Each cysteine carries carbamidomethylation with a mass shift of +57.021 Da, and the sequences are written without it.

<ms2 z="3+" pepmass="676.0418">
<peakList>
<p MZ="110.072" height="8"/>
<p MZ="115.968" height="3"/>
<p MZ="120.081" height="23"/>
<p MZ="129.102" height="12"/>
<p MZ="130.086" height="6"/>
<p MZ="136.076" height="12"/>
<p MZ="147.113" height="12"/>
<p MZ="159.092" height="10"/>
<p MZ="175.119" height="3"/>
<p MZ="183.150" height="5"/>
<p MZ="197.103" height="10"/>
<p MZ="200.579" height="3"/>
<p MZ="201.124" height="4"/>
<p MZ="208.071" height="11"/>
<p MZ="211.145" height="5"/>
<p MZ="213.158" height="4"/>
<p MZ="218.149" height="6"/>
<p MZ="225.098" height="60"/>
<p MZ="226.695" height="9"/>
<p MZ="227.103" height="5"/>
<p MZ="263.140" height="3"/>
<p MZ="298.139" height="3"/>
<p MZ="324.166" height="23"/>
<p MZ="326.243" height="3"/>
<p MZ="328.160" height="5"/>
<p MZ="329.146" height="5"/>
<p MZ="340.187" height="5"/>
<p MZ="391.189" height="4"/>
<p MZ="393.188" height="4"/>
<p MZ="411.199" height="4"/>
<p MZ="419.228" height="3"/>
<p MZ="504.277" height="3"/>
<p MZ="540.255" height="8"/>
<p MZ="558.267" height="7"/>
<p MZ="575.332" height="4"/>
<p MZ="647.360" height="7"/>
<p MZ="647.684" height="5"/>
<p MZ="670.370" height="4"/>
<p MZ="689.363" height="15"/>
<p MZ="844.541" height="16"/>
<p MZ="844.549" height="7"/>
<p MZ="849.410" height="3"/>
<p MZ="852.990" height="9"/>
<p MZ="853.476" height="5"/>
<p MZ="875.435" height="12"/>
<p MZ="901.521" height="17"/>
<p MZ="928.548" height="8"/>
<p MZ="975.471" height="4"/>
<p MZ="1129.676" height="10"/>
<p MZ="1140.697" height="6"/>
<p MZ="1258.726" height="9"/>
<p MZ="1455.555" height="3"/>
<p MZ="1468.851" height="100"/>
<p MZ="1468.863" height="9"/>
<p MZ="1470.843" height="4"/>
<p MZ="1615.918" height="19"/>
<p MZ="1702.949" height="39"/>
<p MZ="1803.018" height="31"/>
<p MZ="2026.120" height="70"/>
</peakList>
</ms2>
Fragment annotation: 1468.85 y13, 2026.12 prec, 225.10 b2, 1702.95 y15, 120.08 imm. F, 324.17 b3, 1615.92 y14, 901.52 y16^2+, 844.54 y7, 147.11 y1, 129.10 y1-18, 197.10 a2, 1129.68 y10, 1258.73 y11, 110.07 imm. H, 540.26 b5-18, 558.27 b5, 218.15 y2, 130.09 y1-17, 340.19 internal PLE, 328.16 b6^2+, 211.15 internal PL, 183.15 internal PL-28, 201.12 y2-17, 670.37 prec-17^3+, 393.19 b4-18, 411.20 b4
Candidate: SHVSFPLEGLDLRPFLAK - almost certain, 99%
Molecular formula: C95H148N24O25
Theoretical neutral mass: 2025.1047 Da
Error: -0.6 ppm
Bonds covered: 10 of 17
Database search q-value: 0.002
Protein: Ubiquitin carboxyl-terminal hydrolase 20 (USP20, Q9Y2K6)
Species: Homo sapiens
Neutral mass: 2025.104 Da
Specificity: one end was not made by the enzyme

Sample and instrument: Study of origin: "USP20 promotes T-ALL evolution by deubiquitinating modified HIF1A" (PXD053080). organism=Homo sapiens. The digestion used trypsin. Instrument used: Orbitrap Exploris 480. Fragments with a clear isotope pattern were recalculated as singly charged ions.